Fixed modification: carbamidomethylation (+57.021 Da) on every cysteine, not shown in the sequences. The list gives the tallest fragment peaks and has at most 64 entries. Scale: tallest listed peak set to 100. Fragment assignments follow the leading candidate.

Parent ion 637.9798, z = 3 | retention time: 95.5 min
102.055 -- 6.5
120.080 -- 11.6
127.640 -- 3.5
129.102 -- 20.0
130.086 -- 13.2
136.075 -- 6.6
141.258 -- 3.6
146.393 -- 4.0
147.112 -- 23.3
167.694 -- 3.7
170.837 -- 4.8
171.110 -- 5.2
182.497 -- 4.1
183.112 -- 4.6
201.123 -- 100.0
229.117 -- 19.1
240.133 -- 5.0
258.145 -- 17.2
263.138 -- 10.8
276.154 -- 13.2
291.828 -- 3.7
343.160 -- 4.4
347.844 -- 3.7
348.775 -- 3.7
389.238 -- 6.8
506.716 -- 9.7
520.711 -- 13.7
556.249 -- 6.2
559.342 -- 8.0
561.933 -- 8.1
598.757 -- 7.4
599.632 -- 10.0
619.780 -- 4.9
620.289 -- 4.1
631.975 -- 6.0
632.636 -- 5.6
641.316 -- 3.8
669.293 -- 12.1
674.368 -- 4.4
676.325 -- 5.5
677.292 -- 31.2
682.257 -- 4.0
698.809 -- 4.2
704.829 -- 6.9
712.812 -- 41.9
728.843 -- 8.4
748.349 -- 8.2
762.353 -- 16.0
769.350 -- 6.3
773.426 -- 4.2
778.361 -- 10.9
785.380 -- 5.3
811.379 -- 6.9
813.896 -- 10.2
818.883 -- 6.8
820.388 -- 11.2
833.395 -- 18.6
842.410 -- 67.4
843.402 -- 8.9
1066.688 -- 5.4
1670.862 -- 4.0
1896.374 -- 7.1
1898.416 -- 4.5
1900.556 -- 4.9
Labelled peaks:
ion	m/z
y1+	147.112
y2+	276.154
y3+	389.238
y5+	559.342
y6+	674.368
y13++	728.843
y14++	785.380
y15++	813.896
y16++	842.410
y17+++	599.632
b2+	229.117
b4+	343.160
y1-H2O+	129.102
y1-NH3+	130.086
y12-H2O++	676.325
y16-H2O++	833.395
a2+	201.123
a3+	258.145
p-H2O+++	631.975
LG internal	171.110
E immonium	102.055
Possible peptides:
1. DLGGLSTTQEVVDAVLEK plus a calcium ion in place of two protons (+37.947 Da), site not determined (prob. 0.90)
Taxon: Marchantia polymorpha; Precursor neutral mass: 1910.918 Da

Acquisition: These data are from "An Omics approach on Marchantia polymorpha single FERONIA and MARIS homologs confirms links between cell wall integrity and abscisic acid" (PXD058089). Origin (species): Marchantia polymorpha. Peptides were generated by digestion with trypsin. The peptide ions were fragmented by HCD; the mass spectrometer was Q Exactive Plus.